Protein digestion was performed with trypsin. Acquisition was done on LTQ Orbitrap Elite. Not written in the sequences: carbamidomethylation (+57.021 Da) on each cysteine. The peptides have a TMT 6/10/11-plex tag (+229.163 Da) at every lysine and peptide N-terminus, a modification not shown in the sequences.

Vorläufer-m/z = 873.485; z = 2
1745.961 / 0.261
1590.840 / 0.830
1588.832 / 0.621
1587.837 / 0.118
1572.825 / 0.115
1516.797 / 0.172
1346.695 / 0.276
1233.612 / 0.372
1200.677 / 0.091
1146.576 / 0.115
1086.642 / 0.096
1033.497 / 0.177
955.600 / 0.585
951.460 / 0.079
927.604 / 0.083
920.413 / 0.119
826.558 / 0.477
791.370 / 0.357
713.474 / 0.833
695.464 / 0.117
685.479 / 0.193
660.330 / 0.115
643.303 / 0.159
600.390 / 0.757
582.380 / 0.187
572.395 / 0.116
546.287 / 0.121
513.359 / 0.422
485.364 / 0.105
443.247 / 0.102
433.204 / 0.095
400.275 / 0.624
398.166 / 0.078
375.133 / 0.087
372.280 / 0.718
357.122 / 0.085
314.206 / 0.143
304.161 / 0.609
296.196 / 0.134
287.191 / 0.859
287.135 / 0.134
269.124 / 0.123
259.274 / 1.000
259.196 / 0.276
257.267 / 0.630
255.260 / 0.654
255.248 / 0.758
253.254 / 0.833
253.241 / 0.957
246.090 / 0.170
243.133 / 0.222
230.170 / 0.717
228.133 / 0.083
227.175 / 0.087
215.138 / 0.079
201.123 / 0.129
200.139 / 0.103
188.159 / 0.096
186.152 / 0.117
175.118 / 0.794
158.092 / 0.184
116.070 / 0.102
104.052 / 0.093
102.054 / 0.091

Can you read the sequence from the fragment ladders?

For precursor m/z 873.485 and charge 2+: neutral mass 1744.955 Da.

With water plus a proton (19.018) as the starting point, the y ladder from the C-terminus reads:
y1 175.118: +156.100 = R
y2 304.161: +129.043 = E
y3 433.204: +129.043 = E
y4 546.287: +113.083 = L/I
y5 660.330: +114.043 = N
y6 791.370: +131.040 = M
y7 920.413: +129.043 = E
y8 1033.497: +113.084 = L/I
y9 1146.576: +113.079 = L/I
y10 1233.612: +87.036 = S
y11 1346.695: +113.083 = L/I
Subtracting the last y ion from MH+: 399.27 = a gap that could be A + V, or G + L/I, after taking off the terminal +229.16

b series read N-terminus first; origin at a proton (1.007):
b1 287.191: +286.184 = G with the terminal +229.16
b2 400.275: +113.084 = L/I
b3 513.359: +113.084 = L/I
b4 600.390: +87.031 = S
b5 713.474: +113.084 = L/I
b6 826.558: +113.084 = L/I
b7 955.600: +129.042 = E
b8 1086.642: +131.042 = M
b9 1200.677: +114.035 = N

Match = GILSLLEMNLEER, mass (calc.) = 1744.960 Da. Note that the steps do not separate L from I.

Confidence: 0.99
Ions assigned:
mz,ion
175.118,y1
304.161,y2
433.204,y3
546.287,y4
660.330,y5
791.370,y6
920.413,y7
1033.497,y8
1146.576,y9
1233.612,y10
1346.695,y11
287.191,b1
400.275,b2
513.359,b3
600.390,b4
713.474,b5
826.558,b6
955.600,b7
1086.642,b8
1200.677,b9
158.092,y1-17
287.135,y2-17
643.303,y5-17
582.380,b4-18
695.464,b5-18
259.196,a1
372.280,a2
485.364,a3
572.395,a4
685.479,a5
927.604,a7
1745.961,parent
200.139,internal-NL-28
201.123,internal-LS
215.138,internal-LE-28
227.175,internal-IL
228.133,internal-NL
243.133,internal-LE
246.090,internal-MN
296.196,internal-ILS-18
314.206,internal-ILS
357.122,internal-EMN-18
375.133,internal-EMN
443.247,internal-SLLE
102.054,Imm-E
104.052,Imm-M
230.170,tag ion